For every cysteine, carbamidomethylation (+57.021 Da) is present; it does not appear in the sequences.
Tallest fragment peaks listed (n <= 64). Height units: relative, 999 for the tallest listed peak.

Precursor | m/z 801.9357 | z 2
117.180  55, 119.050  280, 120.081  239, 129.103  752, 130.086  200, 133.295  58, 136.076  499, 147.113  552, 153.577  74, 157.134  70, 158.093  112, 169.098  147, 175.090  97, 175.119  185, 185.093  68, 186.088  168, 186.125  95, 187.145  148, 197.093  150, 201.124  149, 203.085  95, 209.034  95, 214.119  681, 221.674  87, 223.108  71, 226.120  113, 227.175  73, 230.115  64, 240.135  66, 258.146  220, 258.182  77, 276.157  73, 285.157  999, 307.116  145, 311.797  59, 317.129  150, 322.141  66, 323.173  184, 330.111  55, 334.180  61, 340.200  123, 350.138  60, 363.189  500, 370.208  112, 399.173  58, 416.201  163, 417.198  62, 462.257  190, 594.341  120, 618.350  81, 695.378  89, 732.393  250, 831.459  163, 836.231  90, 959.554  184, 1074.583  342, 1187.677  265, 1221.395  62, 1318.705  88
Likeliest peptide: VNAMIDKVNGVVSEK [high]
PTMs: none
Molecular formula: C68H119N19O23S
Error: +7.6 ppm
Intensity explained: 66%
Backbone bonds with an ion: 12 of 14
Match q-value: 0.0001
Source protein: Uncharacterized protein (KsCSTR_12520, Q1Q0G1)
Protein positions: 5-19
Species: Kuenenia stuttgartiensis
Measured neutral mass: 1601.857 Da
Order not shown by the fragments: V1-N2, G10-V11
Identified fragments:
117.180  55 = unknown, 119.050  280 = unknown, 120.081  239 = unknown, 129.103  752 = y1-H2O, 130.086  200 = y1-NH3, 133.295  58 = unknown, 136.076  499 = unknown, 147.113  552 = y1, 153.577  74 = unknown, 157.134  70 = unknown, 158.093  112 = internal NA-CO, 169.098  147 = unknown, 175.090  97 = internal AM-CO, 175.119  185 = unknown, 185.093  68 = unknown, 186.088  168 = internal NA, 186.125  95 = a2, 187.145  148 = unknown, 197.093  150 = b2-NH3, 201.124  149 = unknown, 203.085  95 = internal AM, 209.034  95 = unknown, 214.119  681 = b2, 221.674  87 = unknown, 223.108  71 = unknown, 226.120  113 = unknown, 227.175  73 = unknown, 230.115  64 = unknown, 240.135  66 = unknown, 258.146  220 = y2-H2O, 258.182  77 = unknown, 276.157  73 = y2, 285.157  999 = b3, 307.116  145 = unknown, 311.797  59 = unknown, 317.129  150 = internal NAM, 322.141  66 = unknown, 323.173  184 = unknown, 330.111  55 = unknown, 334.180  61 = unknown, 340.200  123 = unknown, 350.138  60 = unknown, 363.189  500 = y3, 370.208  112 = internal VNGV, 399.173  58 = b4-NH3, 416.201  163 = b4, 417.198  62 = unknown, 462.257  190 = y4, 594.341  120 = y11++, 618.350  81 = y6, 695.378  89 = y13++, 732.393  250 = y7, 831.459  163 = y8, 836.231  90 = unknown, 959.554  184 = y9, 1074.583  342 = y10, 1187.677  265 = y11, 1221.395  62 = unknown, 1318.705  88 = y12

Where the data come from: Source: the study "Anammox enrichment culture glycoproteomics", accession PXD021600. Organisms in this study: Candidatus Kuenenia stuttgartensis and Candidatus Brocadia sapporoensis. Sample details: material: enrichment culture biomass. The protease used was trypsin. Note that the data were acquired on Q Exactive with HCD fragmentation.